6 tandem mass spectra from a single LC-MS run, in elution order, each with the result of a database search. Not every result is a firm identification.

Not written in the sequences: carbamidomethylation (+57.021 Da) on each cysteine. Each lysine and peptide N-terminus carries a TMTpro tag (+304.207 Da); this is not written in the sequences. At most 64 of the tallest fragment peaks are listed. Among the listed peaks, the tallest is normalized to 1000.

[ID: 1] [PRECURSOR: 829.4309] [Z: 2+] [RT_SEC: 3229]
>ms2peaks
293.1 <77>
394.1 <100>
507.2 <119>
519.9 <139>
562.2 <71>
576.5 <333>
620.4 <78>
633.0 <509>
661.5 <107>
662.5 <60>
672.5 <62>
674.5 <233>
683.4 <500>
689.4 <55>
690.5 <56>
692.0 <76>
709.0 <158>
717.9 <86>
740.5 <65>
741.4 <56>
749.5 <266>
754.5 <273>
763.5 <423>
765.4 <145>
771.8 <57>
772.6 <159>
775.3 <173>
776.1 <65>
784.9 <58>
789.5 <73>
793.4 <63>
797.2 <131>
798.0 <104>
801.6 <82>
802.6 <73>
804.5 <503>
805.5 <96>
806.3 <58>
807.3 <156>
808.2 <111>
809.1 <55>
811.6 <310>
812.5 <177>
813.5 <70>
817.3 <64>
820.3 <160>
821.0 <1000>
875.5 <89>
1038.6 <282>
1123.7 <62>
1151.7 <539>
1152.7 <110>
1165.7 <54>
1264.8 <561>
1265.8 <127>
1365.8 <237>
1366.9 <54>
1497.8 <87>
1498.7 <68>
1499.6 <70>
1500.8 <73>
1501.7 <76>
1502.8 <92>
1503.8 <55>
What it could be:
* RVEDAYILTCN (0.99)
Chemical formula: C65[13C]7H117N17[15N]2O23S
Theoretical neutral mass: 1656.8466 Da
Source protein: T-complex protein 1 subunit zeta (CCT6A, P40227)
Location: 224-234
Neutral mass: 1656.847 Da
Termini: one end was not made by the enzyme
Residues whose order the peaks leave open: R1-E3
Ion assignments: 1264.8 b8+, 1151.7 b7+, 633.0 b8++, 804.5 b4+, 683.4 b9++, 763.5 b10++, 576.5 b7++, 1038.6 b6+, 1365.8 b9+, 820.3 precursor-H2O++, 765.4 y6-H2O+, 519.9 b6++, 1265.8 b8+ isotope, 507.2 y4+, 1152.7 b7+ isotope, 661.5 a3+, 394.1 y3+, 805.5 b4+ isotope, 875.5 b5+, 620.4 y5+, 293.1 y2+, 1123.7 a7+, 672.5 b3-NH3+, 689.4 b3+, 1366.9 b9+ isotope

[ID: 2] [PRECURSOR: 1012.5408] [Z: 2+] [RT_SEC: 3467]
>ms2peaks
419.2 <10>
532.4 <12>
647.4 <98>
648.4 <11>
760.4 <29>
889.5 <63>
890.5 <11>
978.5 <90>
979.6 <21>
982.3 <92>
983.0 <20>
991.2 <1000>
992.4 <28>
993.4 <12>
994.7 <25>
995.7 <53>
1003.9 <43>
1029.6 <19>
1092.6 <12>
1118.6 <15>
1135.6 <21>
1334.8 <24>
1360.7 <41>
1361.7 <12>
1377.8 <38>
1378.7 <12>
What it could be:
* NLDIER(cit)PTYTNLNR (0.25)
* NLDIERPTYTN(deam)LNR (0.10)
* NLDIERPTYTNLN(deam)R (0.05)
* anything else (0.60)
These differ only in where the modification sits.
Neutral mass: 2023.067 Da
Ion assignments, taking the likeliest candidate: 647.4 b3+, 978.5 y8+, 889.5 b5+, 1360.7 y11-NH3+, 1377.8 y11+, 760.4 b4+, 1135.6 y9+, 979.6 y8+ isotope, 1029.6 b6-NH3+, 1118.6 y9-NH3+, 532.4 b2+, 1361.7 y11-NH3+ isotope, 1378.7 y11+ isotope, 648.4 b3+ isotope, 890.5 b5+ isotope, 419.2 b1+

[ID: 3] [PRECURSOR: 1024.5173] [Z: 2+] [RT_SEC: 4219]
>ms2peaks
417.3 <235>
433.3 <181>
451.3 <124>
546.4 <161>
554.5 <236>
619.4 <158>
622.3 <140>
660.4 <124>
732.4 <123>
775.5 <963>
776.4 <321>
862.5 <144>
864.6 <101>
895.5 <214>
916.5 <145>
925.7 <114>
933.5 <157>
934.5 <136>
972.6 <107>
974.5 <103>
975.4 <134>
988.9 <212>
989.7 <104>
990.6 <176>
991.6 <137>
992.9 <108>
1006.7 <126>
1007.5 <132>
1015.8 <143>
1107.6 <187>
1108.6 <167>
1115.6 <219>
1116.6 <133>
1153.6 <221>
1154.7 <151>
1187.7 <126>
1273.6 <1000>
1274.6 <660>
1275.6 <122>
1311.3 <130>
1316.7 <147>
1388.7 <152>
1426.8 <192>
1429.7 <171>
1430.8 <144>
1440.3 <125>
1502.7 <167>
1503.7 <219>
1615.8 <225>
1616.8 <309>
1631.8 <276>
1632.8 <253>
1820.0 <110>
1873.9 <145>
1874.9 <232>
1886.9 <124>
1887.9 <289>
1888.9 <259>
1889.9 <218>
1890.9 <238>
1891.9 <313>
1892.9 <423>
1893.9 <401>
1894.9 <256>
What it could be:
* QLNDSAGYYLSDLER (0.99)
Chemical formula: C83[13C]7H139N21[15N]2O31
Theoretical neutral mass: 2047.0183 Da
Source protein: Guanine nucleotide-binding protein G(t) subunit alpha-1 (GNAT1, P11488)
Location: 143-157
Neutral mass: 2047.020 Da
Termini: one end was not made by the enzyme
Residues whose order the peaks leave open: S11-D12, L13-E14
Ion assignments: 1273.6 y11+, 775.5 b4+, 1274.6 y11+ isotope, 776.4 b4+ isotope, 1631.8 b12+, 1632.8 b12+ isotope, 417.3 y3+, 1615.8 y14+, 1153.6 b8+, 1115.6 y9+, 895.5 y7+, 433.3 b1+, 990.6 b7+, 1429.7 b10+, 1502.7 y13+, 546.4 b2+, 619.4 y5+, 933.5 b6+, 1388.7 y12+, 1154.7 b8+ isotope, 1316.7 b9+, 916.5 b6-NH3+, 1873.9 b14+, 1430.8 b10+ isotope, 862.5 b5+, 1015.8 precursor-H2O++, 991.6 b7+ isotope, 1116.6 y9+ isotope, 660.4 b3+, 732.4 y6+, 972.6 b7-H2O+

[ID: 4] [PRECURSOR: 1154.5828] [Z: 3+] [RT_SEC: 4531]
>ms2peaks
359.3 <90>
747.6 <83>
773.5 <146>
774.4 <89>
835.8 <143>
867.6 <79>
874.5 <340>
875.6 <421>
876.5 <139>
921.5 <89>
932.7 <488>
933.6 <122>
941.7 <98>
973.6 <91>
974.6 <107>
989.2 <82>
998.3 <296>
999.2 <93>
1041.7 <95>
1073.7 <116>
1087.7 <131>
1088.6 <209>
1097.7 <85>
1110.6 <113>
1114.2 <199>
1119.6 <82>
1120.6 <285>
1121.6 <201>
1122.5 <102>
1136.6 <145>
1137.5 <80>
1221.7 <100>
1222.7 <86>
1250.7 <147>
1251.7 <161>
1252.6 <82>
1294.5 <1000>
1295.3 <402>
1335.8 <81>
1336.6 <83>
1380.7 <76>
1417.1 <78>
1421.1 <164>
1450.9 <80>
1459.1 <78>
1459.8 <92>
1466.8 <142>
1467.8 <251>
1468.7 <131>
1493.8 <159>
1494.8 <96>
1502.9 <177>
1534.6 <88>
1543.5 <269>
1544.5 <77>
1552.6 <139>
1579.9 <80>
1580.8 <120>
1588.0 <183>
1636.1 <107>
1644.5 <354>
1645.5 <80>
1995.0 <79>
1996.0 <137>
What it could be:
* QTAEESGITNSASSTLLSEYN(deam)VTNNSVALR (0.25)
* QTAEESGITNSASSTLLSEYNVTNN(deam)SVALR (0.20)
* Q(deam)TAEESGITNSASSTLLSEYNVTNNSVALR (0.10)
* QTAEESGITNSASSTLLSEYNVTN(deam)NSVALR (0.10)
* anything else (0.35)
These differ only in where the modification sits.
Neutral mass: 3460.727 Da
Ion assignments, taking the likeliest candidate: 1294.5 b22++, 932.7 b16-H2O++ or y17-H2O++, 1644.5 b29++, 874.5 y8+, 998.3 b17++, 1120.6 b8+, 1543.5 b27-H2O++, 1467.8 y13+, 1088.6 y10+, 1121.6 b8+ isotope, 1588.0 b28++, 1502.9 b26++, 1251.7 y11+, 1493.8 b12+, 773.5 y7+, 1552.6 b27++, 1468.7 y13+ isotope, 1580.8 y14+ or b13+, 1221.7 b9+, 941.7 y17++ or b16++, 1494.8 b12+ isotope, 1041.7 b18++, 973.6 y9+, 359.3 y3+, 774.4 y7+ isotope, 1222.7 b9+ isotope, 747.6 b12++, 1252.6 y11+ isotope, 989.2 b17-H2O++, 1335.8 b10+, 1995.0 b17+, 1459.1 b25++, 1380.7 y12+

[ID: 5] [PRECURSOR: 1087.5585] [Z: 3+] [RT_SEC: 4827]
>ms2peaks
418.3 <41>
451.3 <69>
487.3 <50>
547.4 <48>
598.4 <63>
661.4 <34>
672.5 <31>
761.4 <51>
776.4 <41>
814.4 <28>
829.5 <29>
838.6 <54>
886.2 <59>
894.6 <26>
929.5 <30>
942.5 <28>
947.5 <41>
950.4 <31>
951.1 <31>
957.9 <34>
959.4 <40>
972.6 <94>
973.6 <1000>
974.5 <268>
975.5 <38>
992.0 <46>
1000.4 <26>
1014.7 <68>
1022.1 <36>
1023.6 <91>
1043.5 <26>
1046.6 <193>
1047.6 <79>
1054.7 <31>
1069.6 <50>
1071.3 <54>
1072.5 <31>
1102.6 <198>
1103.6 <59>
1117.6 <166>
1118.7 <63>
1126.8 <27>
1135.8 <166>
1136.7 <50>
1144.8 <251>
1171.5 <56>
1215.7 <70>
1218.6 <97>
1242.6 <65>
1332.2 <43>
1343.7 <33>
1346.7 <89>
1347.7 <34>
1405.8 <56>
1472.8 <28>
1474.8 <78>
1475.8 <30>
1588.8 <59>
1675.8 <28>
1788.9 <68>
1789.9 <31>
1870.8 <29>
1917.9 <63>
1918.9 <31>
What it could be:
* IEGGN(deam)GNVATQQNSLEQLEPDYFK (0.90)
* IEGGNGN(deam)VATQQNSLEQLEPDYFK (0.05)
These differ only in where the modification sits.
Chemical formula: C130[13C]14H224N32[15N]4O49
Theoretical neutral mass: 3259.6494 Da
Source protein: Receptor-binding cancer antigen expressed on SiSo cells (EBAG9, O00559)
Location: 73-96
Neutral mass: 3259.654 Da
Residues whose order the peaks leave open: G6-N7, P20-D21
Ion assignments, taking the likeliest candidate: 973.6 y5+, 974.5 y5+ isotope, 1144.8 b19++, 1102.6 y6+, 1046.6 b8+, 1135.8 b19-H2O++, 1117.6 b9+, 1218.6 b10+, 1023.6 b17++, 1346.7 b11+, 1047.6 b8+ isotope, 1474.8 b12+, 1215.7 y7+, 451.3 y1+, 1788.9 b15+, 1118.7 b9+ isotope, 1917.9 b16+, 598.4 y2+, 1588.8 b13+, 1103.6 y6+ isotope, 1405.8 b23++, 838.6 b14++, 761.4 y3+, 487.3 y5++, 547.4 b2+, 1332.2 b22++, 947.5 b7+, 776.4 b5+, 418.3 b1+, 1022.1 y14++, 1347.7 b11+ isotope, 661.4 b4+, 1343.7 y8+, 1789.9 b15+ isotope, 672.5 y8++, 1918.9 b16+ isotope, 929.5 b7-H2O+, 1475.8 b12+ isotope, 829.5 b14-H2O++, 1472.8 y9+, 1675.8 b14+

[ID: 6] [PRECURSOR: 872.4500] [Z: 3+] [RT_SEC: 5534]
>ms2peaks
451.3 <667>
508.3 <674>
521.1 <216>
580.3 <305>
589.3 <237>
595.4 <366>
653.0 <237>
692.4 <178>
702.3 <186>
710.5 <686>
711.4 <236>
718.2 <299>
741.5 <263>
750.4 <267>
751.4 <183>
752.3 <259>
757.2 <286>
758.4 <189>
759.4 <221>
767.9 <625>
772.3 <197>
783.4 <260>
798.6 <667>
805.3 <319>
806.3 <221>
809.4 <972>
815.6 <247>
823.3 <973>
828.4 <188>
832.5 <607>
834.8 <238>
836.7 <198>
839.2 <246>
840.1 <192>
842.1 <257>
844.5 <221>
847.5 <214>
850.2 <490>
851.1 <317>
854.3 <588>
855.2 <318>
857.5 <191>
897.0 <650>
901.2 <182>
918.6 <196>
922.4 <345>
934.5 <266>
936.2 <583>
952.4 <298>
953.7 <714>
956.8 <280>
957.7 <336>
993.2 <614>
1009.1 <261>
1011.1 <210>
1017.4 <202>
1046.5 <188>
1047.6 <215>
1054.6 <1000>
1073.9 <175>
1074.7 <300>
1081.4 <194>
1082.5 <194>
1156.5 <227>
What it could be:
* VAGTGEGGLEEMVEELN(deam)SGK (0.90)
Chemical formula: C98[13C]14H185N23[15N]4O41S
Theoretical neutral mass: 2614.3293 Da
Source protein: Drebrin-like protein (DBNL, Q9UJU6)
Location: 42-61
Neutral mass: 2614.328 Da
Residues whose order the peaks leave open: V1-G8, M12-V13
Ion assignments: 1054.6 b18++, 823.3 y5+ or b14-H2O++, 953.7 b16++, 710.5 y4+, 508.3 y2+, 451.3 y1+, 897.0 b15++, 767.9 b13++, 832.5 b14++, 595.4 y3+, 952.4 y6+, 934.5 y6-H2O+, 842.1 y12++, 653.0 b11++, 711.4 y4+ isotope, 1011.1 b17++, 1081.4 y7+, 1046.5 b9+, 692.4 y4-H2O+

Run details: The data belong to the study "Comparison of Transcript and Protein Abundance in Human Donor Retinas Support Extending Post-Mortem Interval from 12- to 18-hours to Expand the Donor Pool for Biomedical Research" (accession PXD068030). Taxon: Homo sapiens. Conditions of this sample: material: retina (macular punch inferior to fovea); mixed in multiplex: post-mortem interval 12 h and 18 h, 7 donors; fraction: high pH fraction 21% acetonitrile. The proteins were cleaved with trypsin. Run on Orbitrap Eclipse, fragmented with CID. Fragment masses are of low resolution, good to about 0.5 m/z.